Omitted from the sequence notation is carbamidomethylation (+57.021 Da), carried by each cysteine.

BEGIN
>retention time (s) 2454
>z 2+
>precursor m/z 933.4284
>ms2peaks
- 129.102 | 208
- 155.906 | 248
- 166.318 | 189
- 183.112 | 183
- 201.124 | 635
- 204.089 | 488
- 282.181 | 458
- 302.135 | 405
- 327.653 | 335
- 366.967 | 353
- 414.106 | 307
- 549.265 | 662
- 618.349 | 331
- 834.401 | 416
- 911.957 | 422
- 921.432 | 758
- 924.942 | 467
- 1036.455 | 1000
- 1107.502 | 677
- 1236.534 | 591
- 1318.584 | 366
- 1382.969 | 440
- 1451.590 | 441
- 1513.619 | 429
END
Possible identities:
  LSVDSQEADSGLDSGTER (probable, 90%)
Elemental formula: C73H120N22O35
Calculated mass: 1864.8286 Da
Explained intensity: 54%
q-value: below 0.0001
Protein match: Rho guanine nucleotide exchange factor 11 (Arhgef11, Q68FM7)
Location: 252-269
Assignments: 183.112 [b2-H2O], 201.124 [b2], 282.181 [b3-H2O], 302.135 [int(SVD)], 549.265 [y5], 834.401 [y8], 921.432 [y9], 1036.455 [y10], 1107.502 [y11], 1236.534 [y12]

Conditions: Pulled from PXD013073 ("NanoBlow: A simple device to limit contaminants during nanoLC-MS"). Source organism: Mus musculus. Digestion was done with trypsin. The measurements used Q Exactive as the mass spectrometer and HCD for fragmentation.